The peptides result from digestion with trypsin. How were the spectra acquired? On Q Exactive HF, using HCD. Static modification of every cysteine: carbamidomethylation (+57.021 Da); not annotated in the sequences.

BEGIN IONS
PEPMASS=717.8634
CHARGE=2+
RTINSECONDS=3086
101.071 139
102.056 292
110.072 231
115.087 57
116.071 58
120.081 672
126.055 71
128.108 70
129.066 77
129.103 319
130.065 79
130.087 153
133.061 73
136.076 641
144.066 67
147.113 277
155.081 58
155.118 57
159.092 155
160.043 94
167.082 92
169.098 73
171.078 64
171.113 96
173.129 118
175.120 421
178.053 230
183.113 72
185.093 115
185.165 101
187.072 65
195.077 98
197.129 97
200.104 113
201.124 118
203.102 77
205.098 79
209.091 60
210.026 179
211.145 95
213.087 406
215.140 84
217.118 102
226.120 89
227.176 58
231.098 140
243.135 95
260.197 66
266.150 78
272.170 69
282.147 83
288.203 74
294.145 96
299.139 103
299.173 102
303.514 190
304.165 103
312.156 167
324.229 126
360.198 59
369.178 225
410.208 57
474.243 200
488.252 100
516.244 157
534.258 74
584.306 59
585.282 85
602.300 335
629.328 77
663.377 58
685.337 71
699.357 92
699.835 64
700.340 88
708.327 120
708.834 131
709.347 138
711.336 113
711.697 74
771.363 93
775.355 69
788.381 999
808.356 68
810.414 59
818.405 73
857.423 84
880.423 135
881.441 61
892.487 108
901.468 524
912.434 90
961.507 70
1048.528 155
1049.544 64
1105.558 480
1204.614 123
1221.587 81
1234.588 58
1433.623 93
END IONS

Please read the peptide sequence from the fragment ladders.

The precursor's neutral mass is 1433.712 Da, given m/z 717.8634 and charge 2+.

Here is the y series, read from the C-terminus and starting from water plus a proton (19.018):
y1 175.120: +156.102 = R
y3 360.198: +185.078 = a gap that fits A + N, or G + Q (order open)
y4 474.243: +114.045 = N
y5 602.300: +128.057 = Q
y6 788.381: +186.081 = W
y7 901.468: +113.087 = L/I
y8 1048.528: +147.060 = F
y9 1105.558: +57.030 = G
y10 1204.614: +99.056 = V
Step from the final y ion to the whole peptide (MH+): 230.11 = a gap that fits E + T, or M + V (order open)

We read the b series from the N-terminus, starting from a proton (1.007):
b2 231.098: +230.091 = a gap that fits E + T, or M + V (order open)
b ion 534.258: +303.160 = a gap that fits F + R (order open)

Partial sequence: <230.091>VGFLWQN<185.078>R. Mass does not tell L from I, so L stands for either.

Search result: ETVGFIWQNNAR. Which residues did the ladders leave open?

230.091: ET, 230.090 by calculation
185.078: NA, 185.080 by calculation
Peptide mass: 1433.705 Da (calculated).

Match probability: 0.99
Identified fragments:
- 175.120: y1
- 360.198: y3
- 474.243: y4
- 602.300: y5
- 788.381: y6
- 901.468: y7
- 1048.528: y8
- 1105.558: y9
- 1204.614: y10
- 231.098: b2
- 534.258: b5
- 585.282: y5-NH3
- 771.363: y6-NH3
- 213.087: b2-H2O
- 312.156: b3-H2O
- 369.178: b4-H2O
- 516.244: b5-H2O
- 629.328: b6-H2O
- 102.056: a1
- 203.102: a2
- 709.347: parent-NH3^2
- 173.129: int(TV-CO)
- 183.113: int(TV-H2O)
- 201.124: int(TV)
- 205.098: int(GF)
- 304.165: int(VGF)
- 101.071: immonium Q
- 120.081: immonium F
- 159.092: immonium W